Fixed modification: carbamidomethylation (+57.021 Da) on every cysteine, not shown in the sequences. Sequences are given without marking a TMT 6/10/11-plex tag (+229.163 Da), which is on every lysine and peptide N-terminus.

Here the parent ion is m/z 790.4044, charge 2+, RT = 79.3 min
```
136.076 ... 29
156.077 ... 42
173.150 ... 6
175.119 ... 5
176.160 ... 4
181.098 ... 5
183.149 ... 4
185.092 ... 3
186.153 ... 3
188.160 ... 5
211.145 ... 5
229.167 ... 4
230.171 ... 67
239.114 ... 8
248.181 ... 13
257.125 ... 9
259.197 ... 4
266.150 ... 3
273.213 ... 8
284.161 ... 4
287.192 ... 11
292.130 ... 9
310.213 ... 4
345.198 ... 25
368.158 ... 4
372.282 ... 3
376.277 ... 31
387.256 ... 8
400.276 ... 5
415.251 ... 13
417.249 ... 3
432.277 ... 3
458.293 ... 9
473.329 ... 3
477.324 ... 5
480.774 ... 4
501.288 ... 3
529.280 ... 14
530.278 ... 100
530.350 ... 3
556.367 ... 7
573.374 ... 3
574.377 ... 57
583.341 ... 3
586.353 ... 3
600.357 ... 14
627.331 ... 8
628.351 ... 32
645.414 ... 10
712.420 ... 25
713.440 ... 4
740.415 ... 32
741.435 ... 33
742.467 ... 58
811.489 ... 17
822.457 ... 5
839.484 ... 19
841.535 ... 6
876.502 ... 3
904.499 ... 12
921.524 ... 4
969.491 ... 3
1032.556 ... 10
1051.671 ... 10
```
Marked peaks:
- 156.08: y1 +H
- 257.13: y2 +T
- 345.20: b1 +D
- 529.28: b3 +PS
- 628.35: b4 +V
- 741.44: b5 +L
- 904.50: b6 +Y
- 1032.56: b7 +Q
- 239.11: y2-H2O
- 368.16: y3-NH3
- 501.29: a3
- 600.36: a4
- 713.44: a5
- 876.50: a6
- 266.15: internal PSV-H2O
- 284.16: internal PSV
- 136.08: Imm-Y
- 230.17: intact tag
Matches:
1. DPSVLYQYQTH	0.99
Modifications: only the fixed ones
Precursor error: +3.9 ppm
Bonds covered: 8 of 10
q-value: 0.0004
Taxon: Mus musculus
Observed mass: 1578.794 Da
Cleavage: one end was not made by the enzyme
Order taken from the database: P2-S3, Y8-Q9

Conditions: This one is from Mus musculus. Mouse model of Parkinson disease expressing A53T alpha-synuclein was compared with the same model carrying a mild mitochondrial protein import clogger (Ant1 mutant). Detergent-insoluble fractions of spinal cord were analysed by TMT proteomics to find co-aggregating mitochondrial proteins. The sample: material: spinal cord, Triton X-100 insoluble fraction; extract: 0.5% Triton X-100 insoluble fraction. Digestion was done with trypsin. Data acquired on Orbitrap Fusion Lumos.